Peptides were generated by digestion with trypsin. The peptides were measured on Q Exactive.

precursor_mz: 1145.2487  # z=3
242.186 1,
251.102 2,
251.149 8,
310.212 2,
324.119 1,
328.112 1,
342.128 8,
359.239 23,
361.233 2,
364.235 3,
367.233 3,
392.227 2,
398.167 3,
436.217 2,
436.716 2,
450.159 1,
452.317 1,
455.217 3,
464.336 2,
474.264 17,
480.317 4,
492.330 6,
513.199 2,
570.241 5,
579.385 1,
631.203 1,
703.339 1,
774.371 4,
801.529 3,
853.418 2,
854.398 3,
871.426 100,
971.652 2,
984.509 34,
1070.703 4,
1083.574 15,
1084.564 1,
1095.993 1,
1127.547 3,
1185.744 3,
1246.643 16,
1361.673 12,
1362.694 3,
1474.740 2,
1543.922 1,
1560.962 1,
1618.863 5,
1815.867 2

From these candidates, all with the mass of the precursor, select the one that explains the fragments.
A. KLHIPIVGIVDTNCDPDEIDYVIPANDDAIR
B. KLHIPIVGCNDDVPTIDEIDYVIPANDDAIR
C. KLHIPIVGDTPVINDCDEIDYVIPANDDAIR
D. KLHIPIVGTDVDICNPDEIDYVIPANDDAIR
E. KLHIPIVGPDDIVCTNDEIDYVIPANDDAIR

Which one? A, KLHIPIVGIVDTNCDPDEIDYVIPANDDAIR.

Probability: 99%
Assignments: 359.239: y3 | 474.264: y4 | 703.339: y6 | 774.371: y7 | 871.426: y8 | 436.217: y8²⁺ | 984.509: y9 | 1083.574: y10 | 1246.643: y11 | 1361.673: y12 | 1474.740: y13 | 1815.867: y16 | 242.186: b2 | 492.330: b4 | 801.529: b7 | 971.652: b9 | 1070.703: b10 | 1185.744: b11 | 1618.863: b15 | 853.418: y8-H2O | 854.398: y8-NH3 | 361.233: b3-H2O | 464.336: a4 | 251.149: int(LH) | 310.212: int(PIV) | 324.119: int(PDE-H2O) | 328.112: int(DPD) | 342.128: int(PDE) | 364.235: int(LHI) | 367.233: int(PIVG) | 398.167: int(PAND) | 480.317: int(PIVGI) | 570.241: int(PDEID) | 579.385: int(PIVGIV)